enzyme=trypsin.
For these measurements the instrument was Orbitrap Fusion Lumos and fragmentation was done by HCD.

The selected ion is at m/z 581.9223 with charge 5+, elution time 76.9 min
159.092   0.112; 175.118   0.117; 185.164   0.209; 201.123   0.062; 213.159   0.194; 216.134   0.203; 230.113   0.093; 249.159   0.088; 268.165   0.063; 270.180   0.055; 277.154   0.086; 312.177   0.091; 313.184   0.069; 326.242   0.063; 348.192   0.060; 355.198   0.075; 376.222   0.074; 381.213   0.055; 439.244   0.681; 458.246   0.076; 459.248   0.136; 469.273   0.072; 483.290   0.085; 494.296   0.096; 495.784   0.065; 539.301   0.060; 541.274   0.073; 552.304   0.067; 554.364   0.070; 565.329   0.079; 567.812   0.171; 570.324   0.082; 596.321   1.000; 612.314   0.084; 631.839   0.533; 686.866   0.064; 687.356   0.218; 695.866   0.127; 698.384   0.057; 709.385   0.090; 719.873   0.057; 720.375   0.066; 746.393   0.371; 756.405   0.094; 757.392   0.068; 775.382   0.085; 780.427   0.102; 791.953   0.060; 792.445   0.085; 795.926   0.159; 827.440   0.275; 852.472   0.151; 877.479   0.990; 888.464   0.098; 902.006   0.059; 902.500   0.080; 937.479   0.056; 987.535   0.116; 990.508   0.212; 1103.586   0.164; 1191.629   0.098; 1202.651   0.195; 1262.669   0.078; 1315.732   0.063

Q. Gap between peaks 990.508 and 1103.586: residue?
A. The spacing comes out at 113.078. That corresponds to leucine or isoleucine (L/I), residue mass 113.084.

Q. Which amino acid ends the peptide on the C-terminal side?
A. Residue: arginine (R).

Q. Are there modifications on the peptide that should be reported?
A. None.

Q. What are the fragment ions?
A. 175.118: y1 +R | 312.177: y2 +H | 459.248: y3 +F | 709.385: y5 +LH | 355.198: y5(2+) | 780.427: y6 +A | 877.479: y7 +P | 439.244: y7(2+) | 495.784: y8(2+) +L | 539.301: y9(2+) +S | 567.812: y10(2+) +G | 1191.629: y11 +G | 596.321: y11(2+) | 1262.669: y12 +A | 631.839: y12(2+) | 695.866: y13(2+) +Q | 746.393: y14(2+) +T | 795.926: y15(2+) +V | 852.472: y16(2+) +L | 902.006: y17(2+) +V | 216.134: b2 +SK | 313.184: b3 +P | 483.290: b5 +GL | 570.324: b6 +S | 756.405: b7 +W | 827.440: b8 +A | 990.508: b9 +Y | 1103.586: b10 +L | 552.304: b10(2+) | 1202.651: b11 +V | 1315.732: b12 +L | 686.866: y13-H2O(2+) | 687.356: y13-NH3(2+) | 277.154: b6-NH3(2+) | 185.164: int(LV-CO) | 201.123: int(LS) | 213.159: int(LV) | 230.113: int(TQ) | 268.165: int(PGL) | 326.242: int(LVL) | 348.192: int(AYL) | 376.222: int(YLV) | 541.274: int(PGLSW) | 612.314: int(PGLSWA) | 159.092: imm(W) | 902.500: y17(2+) M+1

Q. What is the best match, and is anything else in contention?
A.
* SKPGLSWAYLVLVTQAGGSLPALHFHR (very high, 99%)

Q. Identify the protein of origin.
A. TBC1 domain family member 17 (Tbc1d17, Q8BYH7), residues 131 to 157.